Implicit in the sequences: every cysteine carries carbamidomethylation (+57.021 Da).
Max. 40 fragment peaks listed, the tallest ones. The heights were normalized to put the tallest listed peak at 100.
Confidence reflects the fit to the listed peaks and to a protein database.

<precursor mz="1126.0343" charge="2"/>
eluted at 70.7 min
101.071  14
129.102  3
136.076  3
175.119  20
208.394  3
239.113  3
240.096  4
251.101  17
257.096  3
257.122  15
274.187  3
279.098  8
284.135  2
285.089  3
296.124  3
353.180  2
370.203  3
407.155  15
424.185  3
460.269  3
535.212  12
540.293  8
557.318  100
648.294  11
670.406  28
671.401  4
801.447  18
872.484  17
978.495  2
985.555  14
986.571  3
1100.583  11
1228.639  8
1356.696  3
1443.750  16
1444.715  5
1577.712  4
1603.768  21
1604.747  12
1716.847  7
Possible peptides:
#1 DYQQLCSQQDLAMLPWVR - 0.99
Modified residues: only the fixed ones; Matched intensity: 86%; Backbone bonds with an ion: 16 of 17; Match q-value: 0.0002; Protein match: Inositol oxygenase (MIOX, Q9UGB7); Position in protein: 230-247; Organism: Homo sapiens; Observed mass: 2250.054 Da
Peaks accounted for: 101.071 is imm(Q), 136.076 is imm(Y), 175.119 is y1, 251.101 is a2, 257.122 is internal-QQ, 274.187 is y2, 279.098 is b2, 407.155 is b3, 460.269 is y3, 535.212 is b4, 540.293 is y4-NH3, 557.318 is y4, 648.294 is b5, 670.406 is y5, 801.447 is y6, 872.484 is y7, 978.495 is y16-NH3++, 985.555 is y8, 1100.583 is y9, 1228.639 is y10, 1356.696 is y11, 1443.750 is y12, 1603.768 is y13, 1716.847 is y14

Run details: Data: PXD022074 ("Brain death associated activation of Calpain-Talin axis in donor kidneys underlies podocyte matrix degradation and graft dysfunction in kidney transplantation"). Taxon: Homo sapiens. Sample details: run type: fraction series; material: kidney cortex biopsy, pooled; fraction: gel slice 17. Protein digestion was performed with trypsin. The mass spectrometer was Q Exactive HF.